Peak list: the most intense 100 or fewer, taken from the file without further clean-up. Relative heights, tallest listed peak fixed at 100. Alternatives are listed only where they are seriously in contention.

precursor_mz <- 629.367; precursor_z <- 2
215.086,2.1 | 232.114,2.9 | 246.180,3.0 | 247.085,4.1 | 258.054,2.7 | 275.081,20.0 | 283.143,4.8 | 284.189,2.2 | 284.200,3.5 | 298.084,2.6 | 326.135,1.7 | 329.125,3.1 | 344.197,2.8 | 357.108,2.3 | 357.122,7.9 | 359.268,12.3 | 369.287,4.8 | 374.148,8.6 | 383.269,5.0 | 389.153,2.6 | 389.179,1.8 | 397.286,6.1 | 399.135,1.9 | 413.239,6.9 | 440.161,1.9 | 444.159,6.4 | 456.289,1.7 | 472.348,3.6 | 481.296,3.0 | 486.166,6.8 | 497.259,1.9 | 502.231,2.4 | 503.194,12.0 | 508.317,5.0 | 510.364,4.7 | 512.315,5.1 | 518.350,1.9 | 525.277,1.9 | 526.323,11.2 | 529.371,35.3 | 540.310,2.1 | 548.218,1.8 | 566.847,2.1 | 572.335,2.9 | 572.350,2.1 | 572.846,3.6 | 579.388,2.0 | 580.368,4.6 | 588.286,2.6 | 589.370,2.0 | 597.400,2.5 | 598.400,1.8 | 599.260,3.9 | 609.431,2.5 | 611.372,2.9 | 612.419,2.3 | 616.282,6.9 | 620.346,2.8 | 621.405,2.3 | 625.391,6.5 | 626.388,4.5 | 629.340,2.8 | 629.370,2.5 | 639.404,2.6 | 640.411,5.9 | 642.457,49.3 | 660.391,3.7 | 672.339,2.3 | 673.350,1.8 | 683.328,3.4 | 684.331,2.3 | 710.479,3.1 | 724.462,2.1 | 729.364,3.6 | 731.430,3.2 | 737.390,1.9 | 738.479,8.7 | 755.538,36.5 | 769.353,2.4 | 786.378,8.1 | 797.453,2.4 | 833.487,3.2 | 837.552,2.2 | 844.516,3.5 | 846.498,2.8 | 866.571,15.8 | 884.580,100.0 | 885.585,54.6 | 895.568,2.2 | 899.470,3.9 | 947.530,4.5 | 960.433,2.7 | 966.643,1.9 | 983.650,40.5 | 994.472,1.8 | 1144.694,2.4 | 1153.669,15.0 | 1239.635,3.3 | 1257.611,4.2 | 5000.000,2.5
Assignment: NC[Carbamidomethyl]VELIGLLVK (99%)
PTMs: carbamidomethylation on C2; Chemical formula: C56H100N14O16S; Share of listed intensity explained: 65%; Bonds covered: 9 of 10; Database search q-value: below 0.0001; Neutral mass: 1256.719 Da
Ion assignments: y2 at 246.180, y3 at 359.268, y4 at 472.348, y5 at 529.371, y6 at 642.457, y7 at 755.538, y8 at 884.580, y9 at 983.650, y10²⁺ at 572.350, b2 at 275.081, b3 at 374.148, b4 at 503.194, b5 at 616.282, b6 at 729.364, b7 at 786.378, b8 at 899.470, y8-H2O at 866.571, y9-NH3 at 966.643, b2-NH3 at 258.054, b3-NH3 at 357.122, b4-NH3 at 486.166, b5-NH3 at 599.260, b7-NH3 at 769.353, a2 at 247.085, parent²⁺ at 629.370, internal ELIG at 413.239, internal C[Carbamidomethyl]VEL at 502.231, y8 13C at 885.585

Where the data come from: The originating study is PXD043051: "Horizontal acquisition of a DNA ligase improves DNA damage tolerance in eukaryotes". Material from Adineta vaga was analysed. Enzyme: trypsin. The peptides were measured on timsTOF Pro.